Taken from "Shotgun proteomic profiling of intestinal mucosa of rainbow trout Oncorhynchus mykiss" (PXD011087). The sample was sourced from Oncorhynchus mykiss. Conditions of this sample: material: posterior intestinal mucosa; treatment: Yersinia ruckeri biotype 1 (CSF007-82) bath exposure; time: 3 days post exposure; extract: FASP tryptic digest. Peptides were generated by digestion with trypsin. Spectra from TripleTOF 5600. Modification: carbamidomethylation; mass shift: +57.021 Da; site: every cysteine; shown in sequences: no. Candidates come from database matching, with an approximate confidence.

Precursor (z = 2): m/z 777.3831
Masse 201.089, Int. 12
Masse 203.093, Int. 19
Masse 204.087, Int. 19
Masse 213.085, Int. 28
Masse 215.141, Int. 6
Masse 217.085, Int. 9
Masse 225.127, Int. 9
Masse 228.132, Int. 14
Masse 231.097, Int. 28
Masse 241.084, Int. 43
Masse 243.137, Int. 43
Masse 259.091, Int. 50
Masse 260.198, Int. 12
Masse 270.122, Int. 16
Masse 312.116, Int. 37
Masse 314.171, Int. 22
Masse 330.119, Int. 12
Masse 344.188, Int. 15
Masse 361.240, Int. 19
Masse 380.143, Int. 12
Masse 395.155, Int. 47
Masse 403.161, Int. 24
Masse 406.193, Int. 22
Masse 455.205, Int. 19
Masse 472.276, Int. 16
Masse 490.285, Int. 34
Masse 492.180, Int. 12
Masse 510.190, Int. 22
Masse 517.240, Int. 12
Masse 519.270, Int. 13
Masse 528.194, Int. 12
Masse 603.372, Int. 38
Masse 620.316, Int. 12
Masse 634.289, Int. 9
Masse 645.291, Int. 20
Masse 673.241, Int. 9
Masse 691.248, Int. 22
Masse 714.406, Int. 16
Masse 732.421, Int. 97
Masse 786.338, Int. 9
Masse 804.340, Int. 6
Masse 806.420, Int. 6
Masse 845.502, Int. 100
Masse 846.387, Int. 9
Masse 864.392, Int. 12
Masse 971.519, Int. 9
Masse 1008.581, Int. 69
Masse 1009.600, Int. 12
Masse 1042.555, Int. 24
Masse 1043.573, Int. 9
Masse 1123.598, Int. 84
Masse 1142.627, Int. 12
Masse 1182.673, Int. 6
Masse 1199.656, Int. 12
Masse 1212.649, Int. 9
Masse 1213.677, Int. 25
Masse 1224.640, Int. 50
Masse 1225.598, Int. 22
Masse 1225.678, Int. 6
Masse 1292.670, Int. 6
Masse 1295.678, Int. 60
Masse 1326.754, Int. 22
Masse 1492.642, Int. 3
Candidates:
- EEATDYLELETIK (0.99)
Mods: none | Error: +0.5 ppm | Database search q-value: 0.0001 | Residues the ladder does not order: I12-K13
Explained peaks:
y2 +IK: 260.20
y3 +T: 361.24
y4 +E: 490.29
y5 +L: 603.37
y6 +E: 732.42
y7 +L: 845.50
y8 +Y: 1008.58
y9 +D: 1123.60
y10 +T: 1224.64
y11 +A: 1295.68
b2 +EE: 259.09
y4-18: 472.28
y6-18: 714.41
b2-18: 241.08
b3-18: 312.12
b5-18: 528.19
b6-18: 691.25
b7-18: 804.34
a2: 231.10
internal EA: 201.09
internal TI: 215.14
internal TD: 217.09
internal LE: 243.14